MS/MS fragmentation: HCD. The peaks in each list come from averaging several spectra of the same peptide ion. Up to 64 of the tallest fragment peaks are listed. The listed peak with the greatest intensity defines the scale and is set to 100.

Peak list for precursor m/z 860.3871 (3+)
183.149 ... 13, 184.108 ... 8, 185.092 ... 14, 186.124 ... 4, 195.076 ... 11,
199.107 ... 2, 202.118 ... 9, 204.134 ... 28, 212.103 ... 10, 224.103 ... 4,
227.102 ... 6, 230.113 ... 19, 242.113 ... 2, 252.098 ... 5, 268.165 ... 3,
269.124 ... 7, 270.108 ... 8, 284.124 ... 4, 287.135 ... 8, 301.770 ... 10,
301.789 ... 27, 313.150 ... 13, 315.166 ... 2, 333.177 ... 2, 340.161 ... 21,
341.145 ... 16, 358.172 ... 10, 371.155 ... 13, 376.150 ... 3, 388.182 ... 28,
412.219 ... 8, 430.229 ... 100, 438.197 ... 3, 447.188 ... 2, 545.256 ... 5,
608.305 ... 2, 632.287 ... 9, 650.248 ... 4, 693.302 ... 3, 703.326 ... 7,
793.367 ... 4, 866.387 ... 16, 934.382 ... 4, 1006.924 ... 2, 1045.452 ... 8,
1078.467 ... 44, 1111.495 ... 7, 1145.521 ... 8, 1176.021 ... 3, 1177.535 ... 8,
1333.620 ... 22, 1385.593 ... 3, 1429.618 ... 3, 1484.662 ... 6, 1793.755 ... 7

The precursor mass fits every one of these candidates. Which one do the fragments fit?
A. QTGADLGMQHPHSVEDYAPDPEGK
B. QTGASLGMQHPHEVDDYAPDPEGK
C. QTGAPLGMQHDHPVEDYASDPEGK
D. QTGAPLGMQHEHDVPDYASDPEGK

Choice D, QTGAPLGMQHEHDVPDYASDPEGK.

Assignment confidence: 99%
Annotated peaks: [(204.134, "y2"), (333.177, "y3"), (430.229, "y4"), (545.256, "y5"), (632.287, "y6"), (703.326, "y7"), (866.387, "y8"), (1078.467, "y10"), (1177.535, "y11"), (1429.618, "y13"), (1111.495, "y20^2"), (230.113, "b2"), (287.135, "b3"), (358.172, "b4"), (186.124, "y2-H2O"), (315.166, "y3-H2O"), (412.219, "y4-H2O"), (212.103, "b2-H2O"), (269.124, "b3-H2O"), (270.108, "b3-NH3"), (340.161, "b4-H2O"), (341.145, "b4-NH3"), (438.197, "b5-NH3"), (608.305, "b7-NH3"), (1385.593, "b13-NH3"), (693.302, "b13-NH3^2"), (1484.662, "b14-NH3"), (202.118, "a2"), (199.107, "int PE-CO"), (227.102, "int PE"), (268.165, "int PLG"), (284.124, "int PEG"), (371.155, "int ASDP"), (376.150, "int PDY"), (447.188, "int PDYA")]